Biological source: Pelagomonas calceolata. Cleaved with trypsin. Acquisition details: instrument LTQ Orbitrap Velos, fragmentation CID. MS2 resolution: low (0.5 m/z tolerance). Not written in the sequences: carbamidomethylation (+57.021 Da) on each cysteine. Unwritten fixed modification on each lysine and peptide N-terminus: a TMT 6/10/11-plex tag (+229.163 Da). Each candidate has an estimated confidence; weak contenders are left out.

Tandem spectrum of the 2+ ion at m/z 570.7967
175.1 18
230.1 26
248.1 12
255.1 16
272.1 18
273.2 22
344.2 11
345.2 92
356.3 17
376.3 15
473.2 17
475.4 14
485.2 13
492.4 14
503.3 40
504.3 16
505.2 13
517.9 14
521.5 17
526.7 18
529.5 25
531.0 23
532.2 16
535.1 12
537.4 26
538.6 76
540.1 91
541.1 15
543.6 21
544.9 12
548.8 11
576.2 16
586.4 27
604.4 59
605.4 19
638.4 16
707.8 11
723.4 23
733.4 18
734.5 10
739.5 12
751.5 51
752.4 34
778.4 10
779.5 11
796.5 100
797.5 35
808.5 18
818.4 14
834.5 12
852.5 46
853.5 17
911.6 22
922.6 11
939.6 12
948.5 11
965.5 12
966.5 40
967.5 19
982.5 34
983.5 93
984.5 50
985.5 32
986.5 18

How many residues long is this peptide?
The peptide is 8 residues long.

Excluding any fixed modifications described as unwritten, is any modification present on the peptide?
The answer is no.

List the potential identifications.
DGTTFTNR
Confidence: 99%

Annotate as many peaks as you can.
175.1 is y1 +R, 537.4 is y4 +FTN, 638.4 is y5 +T, 739.5 is y6 +T, 796.5 is y7 +G, 345.2 is b1 +D, 503.3 is b3 +GT, 604.4 is b4 +T, 751.5 is b5 +F, 852.5 is b6 +T, 966.5 is b7 +N, 485.2 is b3-H2O, 586.4 is b4-H2O, 733.4 is b5-H2O, 834.5 is b6-H2O, 948.5 is b7-H2O, 475.4 is a3, 504.3 is b3 iso1, 605.4 is b4 iso1, 734.5 is b5-H2O iso1, 797.5 is y7 iso1, 853.5 is b6 iso1, 967.5 is b7 iso1

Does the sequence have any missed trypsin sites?
Missed cleavages: none.